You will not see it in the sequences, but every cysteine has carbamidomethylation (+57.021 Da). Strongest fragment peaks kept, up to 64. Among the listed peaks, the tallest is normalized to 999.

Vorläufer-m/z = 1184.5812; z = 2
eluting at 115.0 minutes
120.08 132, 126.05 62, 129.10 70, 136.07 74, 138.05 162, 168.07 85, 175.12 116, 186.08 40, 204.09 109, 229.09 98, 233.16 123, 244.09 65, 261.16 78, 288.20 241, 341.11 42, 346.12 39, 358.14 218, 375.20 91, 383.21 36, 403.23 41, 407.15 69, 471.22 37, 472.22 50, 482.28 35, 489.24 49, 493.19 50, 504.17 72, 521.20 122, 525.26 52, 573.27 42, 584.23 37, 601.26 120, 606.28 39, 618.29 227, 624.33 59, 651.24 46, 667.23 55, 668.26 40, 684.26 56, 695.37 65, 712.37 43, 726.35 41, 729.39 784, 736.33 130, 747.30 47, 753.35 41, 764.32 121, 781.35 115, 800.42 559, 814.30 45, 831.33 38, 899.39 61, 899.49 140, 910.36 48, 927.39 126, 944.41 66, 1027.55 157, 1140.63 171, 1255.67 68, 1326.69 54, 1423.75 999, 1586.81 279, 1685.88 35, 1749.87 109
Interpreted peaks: y1 +R = 175.12 | y2 +L = 288.20 | y3 +D = 403.23 | y6 +PTQ = 729.39 | y7 +A = 800.42 | y8 +V = 899.49 | y9 +Q = 1027.55 | y10 +L = 1140.63 | y11 +D = 1255.67 | y12 +A = 1326.69 | y13 +P = 1423.75 | y14 +Y = 1586.81 | y15 +Y = 1749.87 | b2 +FI = 261.16 | b3 +N = 375.20 | b4 +N = 489.24 | b5 +E = 618.29 | b6 +Y = 781.35 | b7 +Y = 944.41 | b4-17 = 472.22 | b5-17 = 601.26 | b6-17 = 764.32 | b7-17 = 927.39 | a2 = 233.16 | a6 = 753.35 | internal-NN = 229.09 | internal-NE = 244.09 | internal-NNE = 358.14 | internal-NEY = 407.15 | internal-INNE = 471.22 | internal-NNEY = 521.20 | internal-PADLQ = 525.26 | internal-PADLQV = 624.33 | immonium F = 120.08 | immonium Y = 136.07
Sequences that fit:
1) FINNEYYPADLQVAPTQDLR as its M+1 isotope (highly likely, 90%)
Monoisotopic mass: 2366.1543 Da
From protein: Small subunit processome component 20 homolog (UTP20, O75691)
Taxon: Homo sapiens
Residues whose order the peaks leave open: F1-I2, P15-Q17

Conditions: The sample derives from Homo sapiens. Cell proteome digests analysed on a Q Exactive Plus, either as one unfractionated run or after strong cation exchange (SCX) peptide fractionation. The sample: method: strong cation exchange fractionation; extract: strong cation exchange peptide fraction; fraction: SCX fraction 4. The sample was digested using trypsin. Note that fragmentation was by HCD.